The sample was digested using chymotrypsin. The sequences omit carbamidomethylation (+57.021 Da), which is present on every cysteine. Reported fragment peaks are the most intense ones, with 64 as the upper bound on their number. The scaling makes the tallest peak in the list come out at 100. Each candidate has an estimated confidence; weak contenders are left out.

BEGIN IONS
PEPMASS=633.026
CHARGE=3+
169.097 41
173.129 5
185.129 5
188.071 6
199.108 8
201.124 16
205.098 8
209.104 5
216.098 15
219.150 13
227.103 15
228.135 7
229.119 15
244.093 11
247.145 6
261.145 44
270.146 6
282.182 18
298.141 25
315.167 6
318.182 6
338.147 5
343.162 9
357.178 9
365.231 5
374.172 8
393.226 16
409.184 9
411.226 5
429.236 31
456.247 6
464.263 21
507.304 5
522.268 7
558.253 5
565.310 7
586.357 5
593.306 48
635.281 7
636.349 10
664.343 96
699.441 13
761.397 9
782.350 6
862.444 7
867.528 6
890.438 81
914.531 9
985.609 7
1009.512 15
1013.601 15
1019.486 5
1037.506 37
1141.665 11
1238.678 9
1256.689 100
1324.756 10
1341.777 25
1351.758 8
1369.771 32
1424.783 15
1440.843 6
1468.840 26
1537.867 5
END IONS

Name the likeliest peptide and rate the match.
#1 LSEKKISQVQDIVPALE [almost certain]

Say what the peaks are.
| m/z | ion |
|---|---|
| 173.129 | a(2) |
| 201.124 | b(2) |
| 261.145 | y(2) |
| 282.182 | int PAL |
| 315.167 | int SQV |
| 343.162 | int VQD |
| 357.178 | int QDI |
| 411.226 | y(4)-H2O |
| 429.236 | y(4) |
| 456.247 | int VQDI |
| 507.304 | b(9)++ |
| 586.357 | b(5) |
| 699.441 | b(6) |
| 914.531 | b(8) |
| 985.609 | a(9) |
| 1013.601 | b(9) |
| 1141.665 | b(10) |
| 1238.678 | b(11)-H2O |
| 1256.689 | b(11) |
| 1341.777 | a(12) |
| 1351.758 | b(12)-H2O |
| 1369.771 | b(12) |
| 1440.843 | a(13) |
| 1468.840 | b(13) |

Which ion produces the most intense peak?
m/z 1256.689, ion b(11), the first 11 residues (LSEKKISQVQD), charge 1+.

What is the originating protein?
Chaperonin homolog Hsp-60, mitochondrial (hsp-60, P50140), residues 237 to 253 (other genes whose proteins hold it: 1).